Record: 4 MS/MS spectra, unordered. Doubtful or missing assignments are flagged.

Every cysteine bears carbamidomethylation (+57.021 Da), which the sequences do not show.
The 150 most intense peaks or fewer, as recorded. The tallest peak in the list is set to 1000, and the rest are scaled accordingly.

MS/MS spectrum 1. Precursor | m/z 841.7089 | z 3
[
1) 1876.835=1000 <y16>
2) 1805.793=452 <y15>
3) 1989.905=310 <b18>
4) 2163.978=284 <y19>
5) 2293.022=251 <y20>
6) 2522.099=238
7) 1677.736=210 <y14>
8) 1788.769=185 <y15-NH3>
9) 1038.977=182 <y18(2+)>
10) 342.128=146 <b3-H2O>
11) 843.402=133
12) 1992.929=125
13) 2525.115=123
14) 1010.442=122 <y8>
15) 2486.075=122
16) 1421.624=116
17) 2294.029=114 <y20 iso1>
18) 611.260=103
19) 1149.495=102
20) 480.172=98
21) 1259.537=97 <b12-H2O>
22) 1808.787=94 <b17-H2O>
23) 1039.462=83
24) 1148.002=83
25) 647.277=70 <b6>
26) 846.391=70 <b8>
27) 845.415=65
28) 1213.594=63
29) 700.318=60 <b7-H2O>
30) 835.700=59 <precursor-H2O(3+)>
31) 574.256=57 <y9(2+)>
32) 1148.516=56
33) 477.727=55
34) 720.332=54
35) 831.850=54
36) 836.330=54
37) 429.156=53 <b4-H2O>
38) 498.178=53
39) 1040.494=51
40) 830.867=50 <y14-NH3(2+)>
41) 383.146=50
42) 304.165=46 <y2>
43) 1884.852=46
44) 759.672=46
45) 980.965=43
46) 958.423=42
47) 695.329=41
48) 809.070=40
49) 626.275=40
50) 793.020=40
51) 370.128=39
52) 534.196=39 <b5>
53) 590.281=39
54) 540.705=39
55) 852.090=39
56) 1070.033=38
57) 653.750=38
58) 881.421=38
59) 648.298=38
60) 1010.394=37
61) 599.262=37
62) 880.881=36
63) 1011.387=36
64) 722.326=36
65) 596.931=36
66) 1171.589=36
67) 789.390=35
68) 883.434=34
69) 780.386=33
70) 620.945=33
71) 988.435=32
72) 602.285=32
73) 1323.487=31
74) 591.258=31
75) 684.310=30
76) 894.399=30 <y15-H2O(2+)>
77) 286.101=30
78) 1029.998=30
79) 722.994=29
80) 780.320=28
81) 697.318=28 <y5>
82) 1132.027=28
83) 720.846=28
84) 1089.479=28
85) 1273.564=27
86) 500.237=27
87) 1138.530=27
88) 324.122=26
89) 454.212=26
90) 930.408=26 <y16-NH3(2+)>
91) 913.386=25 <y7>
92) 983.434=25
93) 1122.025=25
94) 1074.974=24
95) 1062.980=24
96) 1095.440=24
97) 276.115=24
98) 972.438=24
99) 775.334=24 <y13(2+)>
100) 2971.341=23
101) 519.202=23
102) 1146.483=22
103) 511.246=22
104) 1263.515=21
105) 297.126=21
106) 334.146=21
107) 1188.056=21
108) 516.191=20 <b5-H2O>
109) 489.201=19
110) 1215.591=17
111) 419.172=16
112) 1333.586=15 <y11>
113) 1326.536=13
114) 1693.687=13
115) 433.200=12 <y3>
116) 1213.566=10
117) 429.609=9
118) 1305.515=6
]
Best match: ETESSLAQQESSVHPSEYTEER (secure, 99%)
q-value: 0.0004

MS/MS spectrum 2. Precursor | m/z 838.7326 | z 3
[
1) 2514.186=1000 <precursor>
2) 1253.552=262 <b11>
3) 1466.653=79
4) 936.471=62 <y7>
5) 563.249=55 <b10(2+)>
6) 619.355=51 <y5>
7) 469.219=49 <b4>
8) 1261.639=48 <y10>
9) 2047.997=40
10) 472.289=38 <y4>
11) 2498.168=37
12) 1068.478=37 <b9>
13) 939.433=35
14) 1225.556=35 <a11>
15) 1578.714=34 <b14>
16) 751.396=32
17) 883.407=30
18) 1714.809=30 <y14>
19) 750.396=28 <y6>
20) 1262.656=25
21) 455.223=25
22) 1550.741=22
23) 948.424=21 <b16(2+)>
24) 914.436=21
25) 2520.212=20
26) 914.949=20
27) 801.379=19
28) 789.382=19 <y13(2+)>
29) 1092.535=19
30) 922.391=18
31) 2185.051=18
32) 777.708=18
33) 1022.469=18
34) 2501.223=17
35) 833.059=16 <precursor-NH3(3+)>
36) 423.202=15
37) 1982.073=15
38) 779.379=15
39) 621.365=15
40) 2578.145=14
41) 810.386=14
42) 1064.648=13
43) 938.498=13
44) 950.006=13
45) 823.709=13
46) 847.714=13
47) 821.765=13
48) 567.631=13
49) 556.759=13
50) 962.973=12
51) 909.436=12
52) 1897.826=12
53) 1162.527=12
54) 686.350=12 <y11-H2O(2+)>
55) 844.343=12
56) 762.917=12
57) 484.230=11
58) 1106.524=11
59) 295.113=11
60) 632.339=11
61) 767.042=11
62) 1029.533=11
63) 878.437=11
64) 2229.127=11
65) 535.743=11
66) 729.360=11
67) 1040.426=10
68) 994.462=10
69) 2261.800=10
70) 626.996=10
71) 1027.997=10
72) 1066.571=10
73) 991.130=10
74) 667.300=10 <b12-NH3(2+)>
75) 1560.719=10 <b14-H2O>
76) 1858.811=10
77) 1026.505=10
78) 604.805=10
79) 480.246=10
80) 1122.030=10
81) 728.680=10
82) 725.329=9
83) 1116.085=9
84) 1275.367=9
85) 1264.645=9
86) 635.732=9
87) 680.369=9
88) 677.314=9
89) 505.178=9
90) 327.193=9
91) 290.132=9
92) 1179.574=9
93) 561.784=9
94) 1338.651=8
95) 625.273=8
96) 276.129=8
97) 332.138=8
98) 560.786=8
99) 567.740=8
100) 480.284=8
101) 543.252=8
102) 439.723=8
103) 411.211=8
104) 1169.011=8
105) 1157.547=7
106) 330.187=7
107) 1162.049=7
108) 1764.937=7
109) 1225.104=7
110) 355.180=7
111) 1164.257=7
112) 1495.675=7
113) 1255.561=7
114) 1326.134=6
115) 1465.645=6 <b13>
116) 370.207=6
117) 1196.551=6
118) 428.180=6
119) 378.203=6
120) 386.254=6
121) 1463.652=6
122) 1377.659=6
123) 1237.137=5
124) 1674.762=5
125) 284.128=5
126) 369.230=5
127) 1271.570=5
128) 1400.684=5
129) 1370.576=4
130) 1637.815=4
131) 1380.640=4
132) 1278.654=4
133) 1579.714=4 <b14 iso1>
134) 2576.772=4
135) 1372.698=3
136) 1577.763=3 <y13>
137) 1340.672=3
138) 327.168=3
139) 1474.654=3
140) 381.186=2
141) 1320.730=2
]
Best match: SPFHSMLHMGQPDLWMFSPIR (secure, 99%)
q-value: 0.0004

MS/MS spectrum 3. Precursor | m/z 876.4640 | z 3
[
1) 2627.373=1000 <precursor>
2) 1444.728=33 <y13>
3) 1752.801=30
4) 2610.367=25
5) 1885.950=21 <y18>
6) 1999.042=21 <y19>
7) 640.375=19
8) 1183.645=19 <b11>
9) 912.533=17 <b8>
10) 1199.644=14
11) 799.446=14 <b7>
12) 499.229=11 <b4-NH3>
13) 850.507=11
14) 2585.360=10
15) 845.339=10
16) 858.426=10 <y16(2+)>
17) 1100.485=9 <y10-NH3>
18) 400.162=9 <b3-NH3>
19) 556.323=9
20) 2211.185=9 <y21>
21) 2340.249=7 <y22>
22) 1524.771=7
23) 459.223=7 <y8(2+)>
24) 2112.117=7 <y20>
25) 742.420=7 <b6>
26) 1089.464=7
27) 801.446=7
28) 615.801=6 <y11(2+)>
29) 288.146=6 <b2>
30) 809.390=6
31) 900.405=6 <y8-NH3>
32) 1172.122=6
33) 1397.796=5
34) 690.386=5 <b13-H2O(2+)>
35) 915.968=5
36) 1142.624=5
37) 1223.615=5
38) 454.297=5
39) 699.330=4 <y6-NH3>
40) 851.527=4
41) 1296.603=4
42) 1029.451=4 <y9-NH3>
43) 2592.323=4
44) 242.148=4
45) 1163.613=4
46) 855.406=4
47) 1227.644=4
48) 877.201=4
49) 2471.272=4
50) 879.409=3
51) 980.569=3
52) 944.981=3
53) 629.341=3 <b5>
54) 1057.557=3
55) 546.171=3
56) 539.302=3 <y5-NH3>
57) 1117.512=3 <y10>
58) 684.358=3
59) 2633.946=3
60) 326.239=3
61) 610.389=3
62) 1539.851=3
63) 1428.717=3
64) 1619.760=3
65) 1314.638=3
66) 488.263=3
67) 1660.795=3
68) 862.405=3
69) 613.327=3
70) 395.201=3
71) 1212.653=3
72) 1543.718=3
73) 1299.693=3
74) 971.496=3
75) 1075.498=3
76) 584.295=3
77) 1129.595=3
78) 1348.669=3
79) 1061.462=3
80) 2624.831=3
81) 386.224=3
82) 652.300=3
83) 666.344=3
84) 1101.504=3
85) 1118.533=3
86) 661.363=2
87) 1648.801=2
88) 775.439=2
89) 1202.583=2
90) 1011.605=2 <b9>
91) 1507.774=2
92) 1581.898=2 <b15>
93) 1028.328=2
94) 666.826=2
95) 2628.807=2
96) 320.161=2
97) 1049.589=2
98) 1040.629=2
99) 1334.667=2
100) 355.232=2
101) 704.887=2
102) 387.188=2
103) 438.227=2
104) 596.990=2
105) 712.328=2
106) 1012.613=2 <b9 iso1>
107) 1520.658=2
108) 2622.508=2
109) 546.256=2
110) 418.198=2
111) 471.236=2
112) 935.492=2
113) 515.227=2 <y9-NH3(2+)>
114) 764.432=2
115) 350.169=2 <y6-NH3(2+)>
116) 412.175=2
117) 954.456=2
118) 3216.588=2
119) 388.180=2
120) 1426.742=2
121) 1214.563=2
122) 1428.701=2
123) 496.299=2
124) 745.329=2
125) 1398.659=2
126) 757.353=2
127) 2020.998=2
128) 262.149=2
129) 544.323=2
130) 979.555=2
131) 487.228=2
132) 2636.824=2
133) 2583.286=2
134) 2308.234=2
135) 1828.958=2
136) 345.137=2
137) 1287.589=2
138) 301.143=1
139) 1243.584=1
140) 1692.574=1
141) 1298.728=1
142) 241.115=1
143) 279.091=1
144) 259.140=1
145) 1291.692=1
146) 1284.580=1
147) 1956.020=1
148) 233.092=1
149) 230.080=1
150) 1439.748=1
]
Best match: MREVLLGIVGDLTIAESNCPRGAR (uncertain, 60%) / none of these (uncertain, 40%)

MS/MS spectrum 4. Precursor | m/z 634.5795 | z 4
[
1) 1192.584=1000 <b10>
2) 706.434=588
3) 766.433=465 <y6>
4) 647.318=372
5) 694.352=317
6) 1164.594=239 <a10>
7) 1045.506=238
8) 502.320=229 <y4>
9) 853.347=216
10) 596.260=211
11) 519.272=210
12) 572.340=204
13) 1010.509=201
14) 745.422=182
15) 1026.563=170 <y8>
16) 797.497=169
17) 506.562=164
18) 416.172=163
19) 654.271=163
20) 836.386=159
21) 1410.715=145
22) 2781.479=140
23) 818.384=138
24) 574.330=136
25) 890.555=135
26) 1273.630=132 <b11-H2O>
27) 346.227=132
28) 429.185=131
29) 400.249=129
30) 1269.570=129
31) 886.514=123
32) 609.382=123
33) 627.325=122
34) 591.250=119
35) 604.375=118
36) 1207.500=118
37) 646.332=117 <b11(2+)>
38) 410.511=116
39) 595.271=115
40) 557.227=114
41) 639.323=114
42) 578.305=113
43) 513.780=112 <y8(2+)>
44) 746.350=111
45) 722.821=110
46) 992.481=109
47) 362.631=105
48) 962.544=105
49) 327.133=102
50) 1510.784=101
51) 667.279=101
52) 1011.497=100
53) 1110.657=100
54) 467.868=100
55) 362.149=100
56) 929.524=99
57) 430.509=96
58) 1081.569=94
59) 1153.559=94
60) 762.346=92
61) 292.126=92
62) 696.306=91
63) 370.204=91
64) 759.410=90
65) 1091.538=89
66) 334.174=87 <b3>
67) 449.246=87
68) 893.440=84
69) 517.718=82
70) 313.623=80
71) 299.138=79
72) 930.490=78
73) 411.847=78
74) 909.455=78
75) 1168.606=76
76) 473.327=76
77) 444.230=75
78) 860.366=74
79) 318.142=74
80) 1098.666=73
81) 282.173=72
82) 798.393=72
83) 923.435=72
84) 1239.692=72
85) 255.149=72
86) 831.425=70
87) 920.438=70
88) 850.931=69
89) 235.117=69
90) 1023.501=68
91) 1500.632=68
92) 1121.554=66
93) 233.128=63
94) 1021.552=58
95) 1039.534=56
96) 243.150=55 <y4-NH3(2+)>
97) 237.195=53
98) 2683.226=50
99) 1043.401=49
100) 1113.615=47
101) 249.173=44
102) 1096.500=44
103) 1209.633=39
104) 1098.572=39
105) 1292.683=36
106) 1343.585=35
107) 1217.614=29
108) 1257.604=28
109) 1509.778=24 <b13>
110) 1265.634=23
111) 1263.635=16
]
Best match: FVSLTHHNQQVFAPYYTEILK (probable, 90%)
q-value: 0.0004

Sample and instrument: The sample material stems from Mus musculus. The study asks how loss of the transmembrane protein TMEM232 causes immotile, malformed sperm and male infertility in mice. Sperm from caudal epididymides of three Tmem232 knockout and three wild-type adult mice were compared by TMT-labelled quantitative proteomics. Digestion protease: trypsin. Acquisition instrument: timsTOF Pro. Multiply charged fragments may be listed at their singly charged m/z, since the data were charge-deconvoluted.